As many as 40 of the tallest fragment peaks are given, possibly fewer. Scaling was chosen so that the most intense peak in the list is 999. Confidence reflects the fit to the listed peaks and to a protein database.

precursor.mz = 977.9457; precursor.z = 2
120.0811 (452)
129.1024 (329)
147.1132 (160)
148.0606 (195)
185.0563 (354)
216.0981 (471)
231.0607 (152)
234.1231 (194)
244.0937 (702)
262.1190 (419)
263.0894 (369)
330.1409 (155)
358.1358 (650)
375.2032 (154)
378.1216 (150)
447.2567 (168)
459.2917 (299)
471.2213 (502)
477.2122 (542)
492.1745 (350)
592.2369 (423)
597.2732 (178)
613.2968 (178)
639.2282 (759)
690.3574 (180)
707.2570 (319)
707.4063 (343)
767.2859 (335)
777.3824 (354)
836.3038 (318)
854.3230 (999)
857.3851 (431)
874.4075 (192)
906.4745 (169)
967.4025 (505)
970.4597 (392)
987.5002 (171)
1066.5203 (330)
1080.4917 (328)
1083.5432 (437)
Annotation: y1 +E 148.0606 | y2 +D 263.0894 | y3 +D 378.1216 | y5 +NF 639.2282 | y6 +Q 767.2859 | y7 +S 854.3230 | y8 +L 967.4025 | y9 +L 1080.4917 | b2 +NE 244.0937 | b3 +N 358.1358 | b4 +L 471.2213 | b6 +AA 613.2968 | b8 +NF 874.4075 | b9 +L 987.5002 | y7-H2O 836.3038 | b8-NH3 857.3851 | b9-NH3 970.4597 | b10-NH3 1083.5432 | a2 216.0981 | a3 330.1409 | int DD 231.0607 | int NF-CO 234.1231 | int NF 262.1190 | int NFL 375.2032 | int SQNF 477.2122 | int NFDD 492.1745 | imm(F) 120.0811
Top hit: NENLAANFLLSQNFDDE picked at isotope +1
Confidence: 0.90
PTMs: none
Intensity explained: 74%
Backbone bonds with an ion: 12 of 16
Precursor neutral mass: 1953.877 Da (M+1 peak)
Residues whose order the peaks leave open: N1-E2, N7-F8, N13-F14

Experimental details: Species: Homo sapiens. Precursors were fragmented using HCD.